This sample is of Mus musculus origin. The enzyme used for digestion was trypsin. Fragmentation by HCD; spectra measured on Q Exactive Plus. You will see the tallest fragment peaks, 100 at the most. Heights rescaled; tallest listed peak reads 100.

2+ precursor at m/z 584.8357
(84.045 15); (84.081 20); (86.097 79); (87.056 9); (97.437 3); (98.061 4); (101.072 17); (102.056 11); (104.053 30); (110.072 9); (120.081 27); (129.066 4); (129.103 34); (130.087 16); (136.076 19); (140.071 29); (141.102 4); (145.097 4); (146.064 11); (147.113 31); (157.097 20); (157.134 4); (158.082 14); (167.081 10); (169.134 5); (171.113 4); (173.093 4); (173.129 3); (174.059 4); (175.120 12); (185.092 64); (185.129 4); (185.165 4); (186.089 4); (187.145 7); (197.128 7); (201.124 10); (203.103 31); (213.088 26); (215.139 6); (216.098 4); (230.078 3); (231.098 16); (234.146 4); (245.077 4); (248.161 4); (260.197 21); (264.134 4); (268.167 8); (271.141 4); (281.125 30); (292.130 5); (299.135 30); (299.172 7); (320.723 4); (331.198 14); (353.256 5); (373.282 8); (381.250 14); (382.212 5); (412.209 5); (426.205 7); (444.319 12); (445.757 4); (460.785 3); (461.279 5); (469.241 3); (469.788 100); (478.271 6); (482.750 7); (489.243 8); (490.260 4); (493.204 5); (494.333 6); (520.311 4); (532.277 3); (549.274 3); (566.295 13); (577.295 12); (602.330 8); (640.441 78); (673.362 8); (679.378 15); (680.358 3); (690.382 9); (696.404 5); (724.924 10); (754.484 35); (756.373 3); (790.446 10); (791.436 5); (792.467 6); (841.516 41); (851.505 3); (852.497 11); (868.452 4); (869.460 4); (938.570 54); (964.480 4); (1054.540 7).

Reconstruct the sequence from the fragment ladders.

The neutral mass calculated from the precursor m/z 584.8357 and charge 2+ is 1167.657 Da.

y ions in order from the C-terminus, measured from water plus a proton (19.018):
y1 147.113: +128.095 = K
y2 260.197: +113.084 = L/I
y3 373.282: +113.085 = L/I
y4 444.319: +71.037 = A
y6 640.441: +196.122 = perhaps P + V (order unknown)
y7 754.484: +114.043 = N
y8 841.516: +87.032 = S
y9 938.570: +97.054 = P
MH+ minus the last y ion: 230.09 = perhaps E + T, or M + V (order unknown)

Partial sequence: [230.09 Da]PSN[196.122 Da]ALLK. L stands for leucine or isoleucine, which have the same mass.

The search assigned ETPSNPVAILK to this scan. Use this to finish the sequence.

- ET: calculated 230.090, observed 230.09
- PV: calculated 196.121, observed 196.122
Whole peptide: calculated 1167.650 Da, measured 1167.657.

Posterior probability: 0.99
Peak labels:
mz,ion
469.788,y9^2+
86.097,imm. L/I
640.441,y6
185.092,int(PS)
938.570,y9
841.516,y8
754.484,y7
129.103,y1-18
147.113,y1
203.103,a2
299.135,int(PSN)
281.125,int(PSN-18)
213.088,b2-18
260.197,y2
84.081,imm. K-17
157.097,int(PS-28)
130.087,y1-17
231.098,b2
84.045,imm. E-18
381.250,int(PVAI)
566.295,int(PSNPVA)
444.319,y4
102.056,a1
167.081,int(PS-18)
87.056,imm. N
373.282,y3
268.167,int(PVA)
197.128,int(PV)
494.333,int(PVAIL)
461.279,y9-17^2+
169.134,int(PV-28)
382.212,int(NPVA)
520.311,y10^2+
157.134,int(AI-28)
171.113,int(VA)
185.129,int(AI)
320.723,y6^2+
460.785,y9-18^2+